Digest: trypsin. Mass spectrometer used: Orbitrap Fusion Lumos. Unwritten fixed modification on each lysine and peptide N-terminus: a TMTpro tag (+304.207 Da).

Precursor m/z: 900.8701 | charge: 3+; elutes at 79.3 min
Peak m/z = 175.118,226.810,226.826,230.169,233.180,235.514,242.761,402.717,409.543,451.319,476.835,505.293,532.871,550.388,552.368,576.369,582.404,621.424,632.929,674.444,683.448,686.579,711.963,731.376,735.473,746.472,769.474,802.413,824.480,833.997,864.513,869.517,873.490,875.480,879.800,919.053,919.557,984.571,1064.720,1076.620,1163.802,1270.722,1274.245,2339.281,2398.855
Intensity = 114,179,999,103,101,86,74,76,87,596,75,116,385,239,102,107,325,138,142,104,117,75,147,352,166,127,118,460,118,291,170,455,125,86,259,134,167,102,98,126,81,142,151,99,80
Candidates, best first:
1. KTLLVTTGS[Formyl]EAVENAVK, probable
Monoisotopic mass: 2699.5891 Da | Error: -0.2 ppm | Matched intensity: 47% | Bonds covered: 14 of 16 | Precursor neutral mass: 2699.588 Da
Explained peaks: y1 (451.319), b4++ (532.871), y2 (550.388), b5++ (582.404), y3 (621.424), b6++ (632.929), b7-H2O++ (674.444), b7++ (683.448), b8++ (711.963), y4 (735.473), b9++ (769.474), b10++ (833.997), y5 (864.513), b11++ (869.517), y14++ (875.480), b12++ (919.053), b12++ M+1 (919.557), b4 (1064.720), b5 (1163.802)